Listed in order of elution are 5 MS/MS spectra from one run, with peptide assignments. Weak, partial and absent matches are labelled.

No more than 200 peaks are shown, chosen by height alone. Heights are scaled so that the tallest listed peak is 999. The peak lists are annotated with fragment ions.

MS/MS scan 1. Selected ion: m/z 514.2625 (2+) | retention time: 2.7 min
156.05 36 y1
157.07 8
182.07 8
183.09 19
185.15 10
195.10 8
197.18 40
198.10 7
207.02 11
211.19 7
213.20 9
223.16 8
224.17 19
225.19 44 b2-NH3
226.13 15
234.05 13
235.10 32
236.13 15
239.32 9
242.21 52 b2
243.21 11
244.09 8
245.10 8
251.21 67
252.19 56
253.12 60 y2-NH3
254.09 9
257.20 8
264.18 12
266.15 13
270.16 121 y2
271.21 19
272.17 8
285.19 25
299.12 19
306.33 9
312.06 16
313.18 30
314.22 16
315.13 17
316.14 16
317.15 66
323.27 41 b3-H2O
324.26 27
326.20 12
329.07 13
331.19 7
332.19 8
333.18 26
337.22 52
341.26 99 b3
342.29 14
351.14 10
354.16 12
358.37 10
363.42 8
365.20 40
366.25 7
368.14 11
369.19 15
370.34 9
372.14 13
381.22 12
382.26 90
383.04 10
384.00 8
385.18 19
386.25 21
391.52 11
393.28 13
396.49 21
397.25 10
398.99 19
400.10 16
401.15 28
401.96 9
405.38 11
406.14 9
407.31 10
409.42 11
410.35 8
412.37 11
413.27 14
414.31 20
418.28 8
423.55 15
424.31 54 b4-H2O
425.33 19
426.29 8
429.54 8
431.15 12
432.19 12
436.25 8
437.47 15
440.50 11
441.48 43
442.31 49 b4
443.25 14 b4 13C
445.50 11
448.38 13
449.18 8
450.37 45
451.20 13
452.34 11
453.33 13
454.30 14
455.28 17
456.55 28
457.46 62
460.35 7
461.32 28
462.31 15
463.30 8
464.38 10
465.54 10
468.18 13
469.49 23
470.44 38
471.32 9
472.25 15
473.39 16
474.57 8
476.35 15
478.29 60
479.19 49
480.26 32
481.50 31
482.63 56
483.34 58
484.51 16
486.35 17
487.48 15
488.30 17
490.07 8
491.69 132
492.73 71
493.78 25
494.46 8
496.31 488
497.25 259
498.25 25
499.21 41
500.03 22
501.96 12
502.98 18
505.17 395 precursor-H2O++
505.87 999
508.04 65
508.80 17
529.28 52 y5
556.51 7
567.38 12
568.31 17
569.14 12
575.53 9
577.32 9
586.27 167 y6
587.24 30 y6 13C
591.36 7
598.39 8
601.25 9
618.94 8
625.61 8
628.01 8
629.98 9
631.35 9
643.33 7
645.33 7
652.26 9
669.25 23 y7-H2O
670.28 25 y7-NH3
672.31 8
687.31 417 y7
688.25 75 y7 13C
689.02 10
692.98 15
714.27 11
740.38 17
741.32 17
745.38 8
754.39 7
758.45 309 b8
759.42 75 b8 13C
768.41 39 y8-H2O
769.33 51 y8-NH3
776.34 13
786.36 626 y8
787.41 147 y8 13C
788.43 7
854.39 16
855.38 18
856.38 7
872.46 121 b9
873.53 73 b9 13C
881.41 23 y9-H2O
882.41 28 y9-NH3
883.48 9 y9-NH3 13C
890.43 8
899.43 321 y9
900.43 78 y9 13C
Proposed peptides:
1. KIVTGGSDNH, 99%
Molecular formula: C42H70N14O16; Specificity: one end was not made by the enzyme; Residues whose order the peaks leave open: G6-D8

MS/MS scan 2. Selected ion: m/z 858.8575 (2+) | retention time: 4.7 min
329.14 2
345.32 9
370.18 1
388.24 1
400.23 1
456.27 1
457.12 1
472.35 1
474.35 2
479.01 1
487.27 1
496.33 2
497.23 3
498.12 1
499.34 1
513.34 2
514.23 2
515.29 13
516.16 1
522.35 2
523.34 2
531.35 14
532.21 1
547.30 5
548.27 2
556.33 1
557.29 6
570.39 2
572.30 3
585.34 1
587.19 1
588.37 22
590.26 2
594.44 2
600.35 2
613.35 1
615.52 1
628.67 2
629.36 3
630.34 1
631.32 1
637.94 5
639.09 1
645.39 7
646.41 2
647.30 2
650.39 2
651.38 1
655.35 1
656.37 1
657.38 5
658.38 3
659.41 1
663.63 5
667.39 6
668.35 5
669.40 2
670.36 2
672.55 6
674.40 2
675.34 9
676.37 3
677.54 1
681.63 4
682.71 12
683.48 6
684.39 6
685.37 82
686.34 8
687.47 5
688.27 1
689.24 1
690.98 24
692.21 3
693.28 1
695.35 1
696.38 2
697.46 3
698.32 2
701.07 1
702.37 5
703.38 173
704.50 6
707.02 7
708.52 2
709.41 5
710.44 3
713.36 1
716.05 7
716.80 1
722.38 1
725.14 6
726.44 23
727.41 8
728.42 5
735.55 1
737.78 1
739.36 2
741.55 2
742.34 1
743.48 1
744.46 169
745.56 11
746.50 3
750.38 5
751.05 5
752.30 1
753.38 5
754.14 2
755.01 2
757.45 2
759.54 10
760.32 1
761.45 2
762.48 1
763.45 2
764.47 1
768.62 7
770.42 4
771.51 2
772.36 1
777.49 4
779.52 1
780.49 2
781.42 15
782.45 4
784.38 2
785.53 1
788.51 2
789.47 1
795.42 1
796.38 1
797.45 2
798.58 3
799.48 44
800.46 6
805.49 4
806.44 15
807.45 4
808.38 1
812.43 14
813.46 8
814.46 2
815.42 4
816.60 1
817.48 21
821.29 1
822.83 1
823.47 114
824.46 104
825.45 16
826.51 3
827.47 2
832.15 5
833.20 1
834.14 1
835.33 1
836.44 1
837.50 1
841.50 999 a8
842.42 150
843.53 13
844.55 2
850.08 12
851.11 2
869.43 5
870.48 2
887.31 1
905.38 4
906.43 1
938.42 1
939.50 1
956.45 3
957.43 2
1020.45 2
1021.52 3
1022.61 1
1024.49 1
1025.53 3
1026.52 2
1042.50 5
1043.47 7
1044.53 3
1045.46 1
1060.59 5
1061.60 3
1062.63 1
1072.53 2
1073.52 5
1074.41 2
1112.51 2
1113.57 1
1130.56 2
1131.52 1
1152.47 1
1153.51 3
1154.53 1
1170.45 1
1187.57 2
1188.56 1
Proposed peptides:
1. SSRSEQHGSSSGSSSSY, 45%

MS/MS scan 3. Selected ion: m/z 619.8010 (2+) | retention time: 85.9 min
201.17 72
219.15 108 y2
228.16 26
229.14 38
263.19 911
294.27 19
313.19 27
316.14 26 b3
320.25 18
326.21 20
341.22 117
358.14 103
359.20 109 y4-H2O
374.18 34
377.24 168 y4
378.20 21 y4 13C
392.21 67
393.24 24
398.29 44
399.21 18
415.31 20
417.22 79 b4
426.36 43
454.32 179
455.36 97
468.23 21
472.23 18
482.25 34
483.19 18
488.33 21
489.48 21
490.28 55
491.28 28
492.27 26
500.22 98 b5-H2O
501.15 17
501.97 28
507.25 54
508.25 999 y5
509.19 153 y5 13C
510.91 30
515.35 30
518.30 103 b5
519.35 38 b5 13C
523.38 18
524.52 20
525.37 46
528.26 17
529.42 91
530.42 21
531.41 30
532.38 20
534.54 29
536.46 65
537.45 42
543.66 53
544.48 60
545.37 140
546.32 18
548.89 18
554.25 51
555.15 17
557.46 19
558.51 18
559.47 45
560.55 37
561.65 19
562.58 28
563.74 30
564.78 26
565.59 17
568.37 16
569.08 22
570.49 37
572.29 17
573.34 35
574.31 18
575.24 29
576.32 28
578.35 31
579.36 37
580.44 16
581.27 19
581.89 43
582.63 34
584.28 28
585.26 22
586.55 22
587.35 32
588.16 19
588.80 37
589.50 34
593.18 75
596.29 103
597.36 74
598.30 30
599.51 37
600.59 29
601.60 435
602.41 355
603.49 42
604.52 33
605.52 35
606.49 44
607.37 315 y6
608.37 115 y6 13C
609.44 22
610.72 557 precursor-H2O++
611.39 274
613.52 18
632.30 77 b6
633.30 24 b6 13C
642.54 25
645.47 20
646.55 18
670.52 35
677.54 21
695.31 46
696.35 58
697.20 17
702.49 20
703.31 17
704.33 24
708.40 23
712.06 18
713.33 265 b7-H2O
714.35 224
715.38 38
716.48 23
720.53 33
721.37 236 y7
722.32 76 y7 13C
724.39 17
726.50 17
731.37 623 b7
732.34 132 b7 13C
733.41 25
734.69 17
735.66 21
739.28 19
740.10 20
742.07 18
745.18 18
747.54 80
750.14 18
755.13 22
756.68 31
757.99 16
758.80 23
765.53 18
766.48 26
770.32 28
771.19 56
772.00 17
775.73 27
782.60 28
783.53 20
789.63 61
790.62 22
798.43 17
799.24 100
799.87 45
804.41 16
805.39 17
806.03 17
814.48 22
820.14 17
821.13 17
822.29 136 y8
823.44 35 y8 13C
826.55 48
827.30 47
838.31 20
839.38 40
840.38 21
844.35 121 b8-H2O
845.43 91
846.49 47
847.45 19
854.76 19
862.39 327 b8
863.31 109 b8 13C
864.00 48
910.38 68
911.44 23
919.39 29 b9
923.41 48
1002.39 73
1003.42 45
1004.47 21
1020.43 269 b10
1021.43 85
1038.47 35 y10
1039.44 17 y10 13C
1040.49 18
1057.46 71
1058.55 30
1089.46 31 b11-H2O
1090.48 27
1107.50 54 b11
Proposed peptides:
1. SIN[+0.9840]TTNVMGTSL, 95%
Molecular formula: C50H87N13O21S; Residues whose order the peaks leave open: S1-I2

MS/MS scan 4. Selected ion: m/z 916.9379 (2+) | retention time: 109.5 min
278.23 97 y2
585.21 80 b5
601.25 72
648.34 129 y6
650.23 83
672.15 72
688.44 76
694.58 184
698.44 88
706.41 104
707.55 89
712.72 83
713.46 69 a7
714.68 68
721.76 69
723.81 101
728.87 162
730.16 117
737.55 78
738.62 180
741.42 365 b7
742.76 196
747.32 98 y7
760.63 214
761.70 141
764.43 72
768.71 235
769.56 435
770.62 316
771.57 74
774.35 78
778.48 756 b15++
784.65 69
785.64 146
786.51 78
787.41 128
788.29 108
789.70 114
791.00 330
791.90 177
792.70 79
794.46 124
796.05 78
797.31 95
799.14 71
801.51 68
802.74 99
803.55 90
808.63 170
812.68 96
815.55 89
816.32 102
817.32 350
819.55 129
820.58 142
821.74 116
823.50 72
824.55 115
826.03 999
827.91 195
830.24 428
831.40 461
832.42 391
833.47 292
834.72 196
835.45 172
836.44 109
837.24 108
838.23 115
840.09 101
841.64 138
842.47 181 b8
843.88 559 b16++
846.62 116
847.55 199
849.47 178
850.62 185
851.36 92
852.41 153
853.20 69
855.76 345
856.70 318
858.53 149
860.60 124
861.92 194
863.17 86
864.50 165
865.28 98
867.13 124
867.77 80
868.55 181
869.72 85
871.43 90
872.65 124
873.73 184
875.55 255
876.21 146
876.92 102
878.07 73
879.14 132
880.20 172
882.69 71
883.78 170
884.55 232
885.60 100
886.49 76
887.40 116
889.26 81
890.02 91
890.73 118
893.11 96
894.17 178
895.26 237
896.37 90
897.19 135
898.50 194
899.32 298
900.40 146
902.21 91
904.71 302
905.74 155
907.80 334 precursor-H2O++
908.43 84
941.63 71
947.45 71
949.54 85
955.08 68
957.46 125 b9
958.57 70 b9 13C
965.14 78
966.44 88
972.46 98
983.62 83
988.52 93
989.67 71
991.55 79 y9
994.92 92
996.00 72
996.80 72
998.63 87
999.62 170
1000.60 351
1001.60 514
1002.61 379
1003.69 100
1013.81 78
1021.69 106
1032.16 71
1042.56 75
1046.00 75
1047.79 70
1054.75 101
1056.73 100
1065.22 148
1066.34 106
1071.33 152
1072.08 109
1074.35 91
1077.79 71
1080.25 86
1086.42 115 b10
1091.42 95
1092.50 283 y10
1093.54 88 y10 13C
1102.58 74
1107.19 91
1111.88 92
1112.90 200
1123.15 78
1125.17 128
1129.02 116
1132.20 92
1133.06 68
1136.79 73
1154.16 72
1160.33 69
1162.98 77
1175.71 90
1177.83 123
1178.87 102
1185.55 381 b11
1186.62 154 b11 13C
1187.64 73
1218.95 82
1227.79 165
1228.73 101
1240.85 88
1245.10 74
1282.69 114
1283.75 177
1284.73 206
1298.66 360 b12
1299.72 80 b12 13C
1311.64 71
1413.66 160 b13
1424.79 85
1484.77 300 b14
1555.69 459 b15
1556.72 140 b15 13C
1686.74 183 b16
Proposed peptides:
1. RLDEAGVTDEVLDAAMQ, 99%
Molecular formula: C75H125N21O30S; Specificity: one end was not made by the enzyme; Residues whose order the peaks leave open: R1-A5, G6-V7

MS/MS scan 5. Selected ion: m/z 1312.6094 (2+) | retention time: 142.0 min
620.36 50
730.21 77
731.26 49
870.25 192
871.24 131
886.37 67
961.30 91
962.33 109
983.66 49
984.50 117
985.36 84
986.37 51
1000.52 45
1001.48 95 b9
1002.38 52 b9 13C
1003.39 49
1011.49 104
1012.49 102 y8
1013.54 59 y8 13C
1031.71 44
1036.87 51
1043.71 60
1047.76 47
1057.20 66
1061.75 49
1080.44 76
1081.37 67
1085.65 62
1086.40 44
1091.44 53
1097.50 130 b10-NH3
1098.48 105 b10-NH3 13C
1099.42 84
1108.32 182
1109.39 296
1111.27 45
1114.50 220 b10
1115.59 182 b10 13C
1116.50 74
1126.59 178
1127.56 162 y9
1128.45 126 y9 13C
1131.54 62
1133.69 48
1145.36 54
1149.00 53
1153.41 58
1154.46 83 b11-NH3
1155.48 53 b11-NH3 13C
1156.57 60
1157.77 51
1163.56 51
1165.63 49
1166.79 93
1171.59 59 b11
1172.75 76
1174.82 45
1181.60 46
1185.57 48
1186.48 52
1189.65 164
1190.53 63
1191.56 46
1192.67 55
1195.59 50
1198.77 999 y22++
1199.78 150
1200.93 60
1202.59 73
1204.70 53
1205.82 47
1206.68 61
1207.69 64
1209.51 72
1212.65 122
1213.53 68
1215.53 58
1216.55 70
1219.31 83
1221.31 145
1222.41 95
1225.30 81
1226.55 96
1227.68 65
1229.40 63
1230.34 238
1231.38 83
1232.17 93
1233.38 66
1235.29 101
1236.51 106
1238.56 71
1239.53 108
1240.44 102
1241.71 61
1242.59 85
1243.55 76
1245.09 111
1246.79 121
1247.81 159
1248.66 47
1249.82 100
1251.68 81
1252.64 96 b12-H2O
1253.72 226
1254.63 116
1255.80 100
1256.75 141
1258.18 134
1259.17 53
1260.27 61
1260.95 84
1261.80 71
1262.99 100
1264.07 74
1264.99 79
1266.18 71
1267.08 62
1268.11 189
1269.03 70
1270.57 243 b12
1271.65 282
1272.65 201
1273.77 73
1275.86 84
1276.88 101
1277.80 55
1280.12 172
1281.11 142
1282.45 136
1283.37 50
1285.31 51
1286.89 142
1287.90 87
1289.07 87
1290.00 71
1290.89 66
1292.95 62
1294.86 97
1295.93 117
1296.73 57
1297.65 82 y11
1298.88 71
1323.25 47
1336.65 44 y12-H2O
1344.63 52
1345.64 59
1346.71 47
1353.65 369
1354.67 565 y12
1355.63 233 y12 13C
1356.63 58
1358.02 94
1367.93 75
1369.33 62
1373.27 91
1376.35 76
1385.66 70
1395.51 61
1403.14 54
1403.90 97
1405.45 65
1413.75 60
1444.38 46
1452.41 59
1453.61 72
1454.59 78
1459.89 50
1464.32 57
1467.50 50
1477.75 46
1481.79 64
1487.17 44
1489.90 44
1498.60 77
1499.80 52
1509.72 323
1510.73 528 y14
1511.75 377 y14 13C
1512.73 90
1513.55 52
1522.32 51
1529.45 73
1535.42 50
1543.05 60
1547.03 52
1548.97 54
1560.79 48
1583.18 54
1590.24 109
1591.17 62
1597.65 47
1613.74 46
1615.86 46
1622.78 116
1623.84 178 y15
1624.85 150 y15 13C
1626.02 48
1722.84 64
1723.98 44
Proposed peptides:
1. NNPADQM[+15.9949]DVIGVGGIDFEDN[+0.9840]IARF, 75%
2. NNPADQ[+0.9840]M[+15.9949]DVIGVGGIDFEDNIARF, 5%

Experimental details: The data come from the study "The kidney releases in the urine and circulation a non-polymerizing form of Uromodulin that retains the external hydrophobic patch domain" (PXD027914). Organism(s): Homo sapiens. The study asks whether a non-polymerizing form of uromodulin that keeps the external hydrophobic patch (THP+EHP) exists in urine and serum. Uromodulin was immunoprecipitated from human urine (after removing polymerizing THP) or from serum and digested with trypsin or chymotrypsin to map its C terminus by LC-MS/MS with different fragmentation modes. Sample details: method: Orbitrap Fusion Lumos, chymotrypsin digest, CID. The digestion used chymotrypsin. MS/MS fragmentation: CID. Fragment masses are of low resolution, good to about 0.5 m/z.